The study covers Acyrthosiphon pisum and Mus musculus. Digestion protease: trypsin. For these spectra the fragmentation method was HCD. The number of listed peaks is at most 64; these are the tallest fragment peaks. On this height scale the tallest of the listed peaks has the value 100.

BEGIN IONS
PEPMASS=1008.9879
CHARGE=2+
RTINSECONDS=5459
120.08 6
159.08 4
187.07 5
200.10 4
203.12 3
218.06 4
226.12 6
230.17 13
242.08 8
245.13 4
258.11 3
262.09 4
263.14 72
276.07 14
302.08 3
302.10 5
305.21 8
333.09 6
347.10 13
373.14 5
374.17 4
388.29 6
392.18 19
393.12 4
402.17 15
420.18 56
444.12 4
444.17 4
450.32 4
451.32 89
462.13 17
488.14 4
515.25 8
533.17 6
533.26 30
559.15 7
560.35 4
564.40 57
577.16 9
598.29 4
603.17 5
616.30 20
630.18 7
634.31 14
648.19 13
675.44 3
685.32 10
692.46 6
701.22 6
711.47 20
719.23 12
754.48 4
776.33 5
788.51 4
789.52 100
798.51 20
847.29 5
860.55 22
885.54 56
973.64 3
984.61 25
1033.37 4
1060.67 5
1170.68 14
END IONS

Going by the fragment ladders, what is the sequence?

The uncharged mass of the precursor at m/z 1008.9879 (2+) is 2015.961 Da.

With water plus a proton (19.018) as the starting point, the y ladder from the C-terminus reads:
y1 451.32: +432.30 = K(+304.21)
y2 564.40: +113.08 = L/I
y3 711.47: +147.07 = F
y4 798.51: +87.04 = S
y5 885.54: +87.03 = S
y6 984.61: +99.07 = V
y7 1170.68: +186.07 = W
Intact peptide (MH+) less the final y ion: 846.29 = a gap that this step does not resolve

b ions, from the N-terminus, starting at a proton (1.007):
b2 276.07: +275.06 = possibly C(+57.02) + D
b3 333.09: +57.02 = G
b4 462.13: +129.04 = E
b5 577.16: +115.03 = D
b6 648.19: +71.03 = A
b7 719.23: +71.04 = A
b8 847.29: +128.06 = Q
b9 1033.37: +186.08 = W

From these steps alone: {275.06}GEDAAQWVSSFLK(+304.21). L stands for leucine or isoleucine, which have the same mass.

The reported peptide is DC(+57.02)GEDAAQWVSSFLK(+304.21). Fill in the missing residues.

275.06 Da is DC(+57.02), whose residues add up to 275.058.
The peptide's calculated mass is 2015.958 Da.

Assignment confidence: very high, 99%
Fragment annotation:
451.32 → y1
564.40 → y2
885.54 → y5
984.61 → y6
798.51 → y4
711.47 → y3
462.13 → b4
1170.68 → y7
276.07 → b2
648.19 → b6
347.10 → internal-C(+57.02)GE
719.23 → b7
577.16 → b5
305.21 → whole tag
559.15 → b5-18
630.18 → b6-18
333.09 → b3
701.22 → b7-18
120.08 → F immonium
302.10 → internal-GED
187.07 → internal-GE
373.14 → internal-GEDA
847.29 → b8
444.12 → b4-18
159.08 → internal-GE-28
218.06 → internal-C(+57.02)G
200.10 → internal-AQ
1033.37 → b9
258.11 → internal-DAA